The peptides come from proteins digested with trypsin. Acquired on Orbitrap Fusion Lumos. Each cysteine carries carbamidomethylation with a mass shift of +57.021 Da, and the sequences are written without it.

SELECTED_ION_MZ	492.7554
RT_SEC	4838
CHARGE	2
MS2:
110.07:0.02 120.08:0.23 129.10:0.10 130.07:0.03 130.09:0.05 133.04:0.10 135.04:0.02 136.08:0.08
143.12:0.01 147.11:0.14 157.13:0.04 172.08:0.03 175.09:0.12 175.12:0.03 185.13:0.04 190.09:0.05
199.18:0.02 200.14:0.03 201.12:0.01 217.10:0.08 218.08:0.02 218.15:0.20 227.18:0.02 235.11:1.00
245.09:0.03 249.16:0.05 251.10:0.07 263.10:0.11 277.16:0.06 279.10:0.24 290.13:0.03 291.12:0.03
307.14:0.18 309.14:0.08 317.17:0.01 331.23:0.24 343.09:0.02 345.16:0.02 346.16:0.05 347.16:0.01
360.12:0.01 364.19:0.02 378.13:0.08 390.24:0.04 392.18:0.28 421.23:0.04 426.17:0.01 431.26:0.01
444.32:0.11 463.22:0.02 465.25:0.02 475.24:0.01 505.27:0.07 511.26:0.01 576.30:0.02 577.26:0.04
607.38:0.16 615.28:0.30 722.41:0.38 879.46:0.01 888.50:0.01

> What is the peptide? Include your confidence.
DFDYILAK, probability 0.99

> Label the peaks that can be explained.
120.08 (imm. F) | 129.10 (y(1)-H2O) | 130.09 (y(1)-NH3) | 136.08 (imm. Y) | 147.11 (y(1)) | 157.13 (internal-LA-CO) | 185.13 (internal-LA) | 199.18 (internal-IL-CO) | 200.14 (y(2)-H2O) | 201.12 (y(2)-NH3) | 218.15 (y(2)) | 227.18 (internal-IL) | 235.11 (a(2)) | 245.09 (b(2)-H2O) | 249.16 (internal-YI-CO) | 251.10 (internal-DY-CO) | 263.10 (b(2)) | 277.16 (internal-YI) | 279.10 (internal-DY) | 331.23 (y(3)) | 360.12 (b(3)-H2O) | 378.13 (b(3)) | 390.24 (internal-YIL) | 392.18 (internal-DYI) | 426.17 (internal-FDY) | 444.32 (y(4)) | 505.27 (internal-DYIL) | 607.38 (y(5)) | 722.41 (y(6))

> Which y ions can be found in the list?
y1, y2, y3, y4, y5 and y6.

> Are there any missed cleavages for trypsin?
No site was missed.

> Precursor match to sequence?
Calc. m/z 492.7555, error -0.2 ppm.